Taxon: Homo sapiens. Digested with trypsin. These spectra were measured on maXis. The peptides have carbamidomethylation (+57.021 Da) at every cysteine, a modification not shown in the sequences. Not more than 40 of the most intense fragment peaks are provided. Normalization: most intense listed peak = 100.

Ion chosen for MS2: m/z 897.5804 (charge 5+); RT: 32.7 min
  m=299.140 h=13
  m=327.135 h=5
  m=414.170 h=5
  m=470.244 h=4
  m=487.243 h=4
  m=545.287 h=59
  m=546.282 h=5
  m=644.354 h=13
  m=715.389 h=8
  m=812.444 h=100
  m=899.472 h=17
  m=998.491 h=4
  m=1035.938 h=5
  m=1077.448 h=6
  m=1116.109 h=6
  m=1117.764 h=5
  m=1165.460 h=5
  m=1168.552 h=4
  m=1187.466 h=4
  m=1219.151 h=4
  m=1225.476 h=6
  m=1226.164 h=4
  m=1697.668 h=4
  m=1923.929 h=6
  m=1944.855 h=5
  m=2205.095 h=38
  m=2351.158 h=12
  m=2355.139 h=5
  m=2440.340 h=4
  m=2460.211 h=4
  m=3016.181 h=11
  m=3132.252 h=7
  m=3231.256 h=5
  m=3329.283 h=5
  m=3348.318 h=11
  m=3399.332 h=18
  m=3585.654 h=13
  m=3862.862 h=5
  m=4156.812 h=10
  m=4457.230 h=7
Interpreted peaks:
299.140  a2
327.135  b2
414.170  b3
470.244  int(VPCL)
545.287  y4
644.354  y5
715.389  y6
812.444  y7
899.472  y8
3399.332  b27
ID: YYSYYCDEHFETPSGSYWDHIHCTQDGWSPAVPCLR - tentative